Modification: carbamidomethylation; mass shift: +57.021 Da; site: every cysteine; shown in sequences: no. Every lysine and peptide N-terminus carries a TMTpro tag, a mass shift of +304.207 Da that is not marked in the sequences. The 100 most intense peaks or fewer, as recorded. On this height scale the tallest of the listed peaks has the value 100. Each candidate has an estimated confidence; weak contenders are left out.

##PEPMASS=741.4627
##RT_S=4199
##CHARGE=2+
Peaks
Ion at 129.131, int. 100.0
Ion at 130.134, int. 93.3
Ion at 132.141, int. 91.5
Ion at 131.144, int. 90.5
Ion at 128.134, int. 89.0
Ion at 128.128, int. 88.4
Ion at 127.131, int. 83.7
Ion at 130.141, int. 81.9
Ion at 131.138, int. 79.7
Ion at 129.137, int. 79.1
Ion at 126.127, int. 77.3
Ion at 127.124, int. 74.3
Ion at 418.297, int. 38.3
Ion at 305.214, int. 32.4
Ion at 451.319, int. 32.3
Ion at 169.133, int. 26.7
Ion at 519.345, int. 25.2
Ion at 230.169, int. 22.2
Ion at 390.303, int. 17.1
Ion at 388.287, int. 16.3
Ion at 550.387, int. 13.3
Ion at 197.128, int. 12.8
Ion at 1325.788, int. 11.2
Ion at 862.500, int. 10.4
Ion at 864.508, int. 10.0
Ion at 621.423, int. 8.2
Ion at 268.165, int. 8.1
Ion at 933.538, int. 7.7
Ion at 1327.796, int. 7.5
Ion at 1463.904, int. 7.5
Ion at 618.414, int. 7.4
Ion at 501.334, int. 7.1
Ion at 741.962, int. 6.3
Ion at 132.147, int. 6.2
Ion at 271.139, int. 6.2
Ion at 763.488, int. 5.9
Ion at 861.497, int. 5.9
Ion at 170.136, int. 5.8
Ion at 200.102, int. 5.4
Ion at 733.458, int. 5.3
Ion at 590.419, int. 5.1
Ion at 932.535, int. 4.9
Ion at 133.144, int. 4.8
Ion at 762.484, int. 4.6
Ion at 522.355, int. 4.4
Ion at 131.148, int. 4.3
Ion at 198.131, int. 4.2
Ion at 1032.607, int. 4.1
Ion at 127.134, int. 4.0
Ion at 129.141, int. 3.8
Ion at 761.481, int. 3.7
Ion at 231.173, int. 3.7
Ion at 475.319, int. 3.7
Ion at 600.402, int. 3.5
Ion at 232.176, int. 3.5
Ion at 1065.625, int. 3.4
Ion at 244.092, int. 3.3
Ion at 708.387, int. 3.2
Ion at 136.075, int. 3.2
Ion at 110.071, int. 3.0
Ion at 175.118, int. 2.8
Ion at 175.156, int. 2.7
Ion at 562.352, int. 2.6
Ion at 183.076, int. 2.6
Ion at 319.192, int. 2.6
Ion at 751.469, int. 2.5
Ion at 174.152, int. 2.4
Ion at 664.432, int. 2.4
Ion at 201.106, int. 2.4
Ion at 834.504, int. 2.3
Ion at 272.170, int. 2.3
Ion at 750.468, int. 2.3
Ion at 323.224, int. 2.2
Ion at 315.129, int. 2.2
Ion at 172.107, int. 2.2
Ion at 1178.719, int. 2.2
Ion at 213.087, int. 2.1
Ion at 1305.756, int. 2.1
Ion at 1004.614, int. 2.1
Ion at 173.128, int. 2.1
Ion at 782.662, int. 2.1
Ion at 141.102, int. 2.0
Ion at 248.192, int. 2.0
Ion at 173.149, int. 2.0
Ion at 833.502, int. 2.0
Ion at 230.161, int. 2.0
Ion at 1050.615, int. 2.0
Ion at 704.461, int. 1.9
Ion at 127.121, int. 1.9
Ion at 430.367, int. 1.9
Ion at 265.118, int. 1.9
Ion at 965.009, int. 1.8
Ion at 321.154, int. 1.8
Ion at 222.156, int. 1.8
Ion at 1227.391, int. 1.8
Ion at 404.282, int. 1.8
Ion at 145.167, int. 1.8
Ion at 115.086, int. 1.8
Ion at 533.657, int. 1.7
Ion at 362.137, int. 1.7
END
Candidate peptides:
1. LTVNEAVK [0.99]
Formula: C54[13C]14H118N12[15N]4O19
Monoisotopic mass: 1480.9110 Da
Precursor error: -0.1 ppm
Share of listed intensity explained: 81%
Protein: Plectin (Plec, Q9QXS1)
Location: 2892-2899
Interpreted peaks: 129.131 -> reporter, 130.134 -> reporter, 132.141 -> reporter, 131.144 -> reporter, 128.134 -> reporter, 128.128 -> reporter, 127.131 -> reporter, 130.141 -> reporter, 131.138 -> reporter, 129.137 -> reporter, 126.127 -> reporter, 127.124 -> reporter, 418.297 -> b1, 305.214 -> cleaved tag, 451.319 -> y1, 519.345 -> b2, 390.303 -> a1, 550.387 -> y2, 864.508 -> y5, 621.423 -> y3, 618.414 -> b3, 501.334 -> b2-H2O, 132.147 -> reporter, 861.497 -> b5, 590.419 -> a3, 932.535 -> b6, 133.144 -> reporter, 131.148 -> reporter, 127.134 -> reporter, 129.141 -> reporter, 600.402 -> b3-H2O, 750.468 -> y4, 315.129 -> int NEA, 833.502 -> a5, 127.121 -> reporter

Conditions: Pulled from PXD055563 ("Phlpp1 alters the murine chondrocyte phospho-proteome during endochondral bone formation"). Source organism: Mus musculus. Recorded for this sample: material: chondrocytes; extract: total protein (unenriched); fraction: 10. Digestion enzyme: trypsin. Source instrument: Orbitrap Fusion Lumos.